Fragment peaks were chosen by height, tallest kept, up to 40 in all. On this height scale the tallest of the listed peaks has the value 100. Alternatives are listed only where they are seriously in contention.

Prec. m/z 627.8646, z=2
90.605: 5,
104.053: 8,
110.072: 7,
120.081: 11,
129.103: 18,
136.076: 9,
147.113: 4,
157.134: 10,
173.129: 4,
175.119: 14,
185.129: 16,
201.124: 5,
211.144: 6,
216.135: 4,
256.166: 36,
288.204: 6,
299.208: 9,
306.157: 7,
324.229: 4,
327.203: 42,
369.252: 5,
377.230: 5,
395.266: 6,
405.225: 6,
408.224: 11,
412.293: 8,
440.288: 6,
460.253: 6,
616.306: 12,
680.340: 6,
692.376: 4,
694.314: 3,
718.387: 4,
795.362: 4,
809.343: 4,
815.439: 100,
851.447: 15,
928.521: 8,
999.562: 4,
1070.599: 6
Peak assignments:
157.134	a2
173.129	internal SL-CO
175.119	y1
185.129	b2
201.124	internal SL
211.144	internal LP
256.166	b3
299.208	a4
327.203	b4
369.252	internal LAAL
408.224	y8^2
412.293	a5
440.288	b5
718.387	y7
815.439	y8
928.521	y9
999.562	y10
1070.599	y11
Proposed sequence: ALAALPSAGSLQR (prob. 99%)
PTMs: none
Formula: C54H95N17O17
Precursor error: +4.3 ppm
Explained intensity: 65%
Backbone bonds with an ion: 6 of 12
Observed mass: 1253.715 Da
Order not shown by the fragments: A1-L2, S7-Q12

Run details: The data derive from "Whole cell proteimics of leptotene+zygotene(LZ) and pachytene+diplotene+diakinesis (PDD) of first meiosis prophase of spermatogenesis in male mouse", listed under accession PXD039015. The biological source of the sample is Mus musculus. The protein sample was treated with trypsin for digestion. Instrument: Q Exactive Plus; fragmentation: HCD.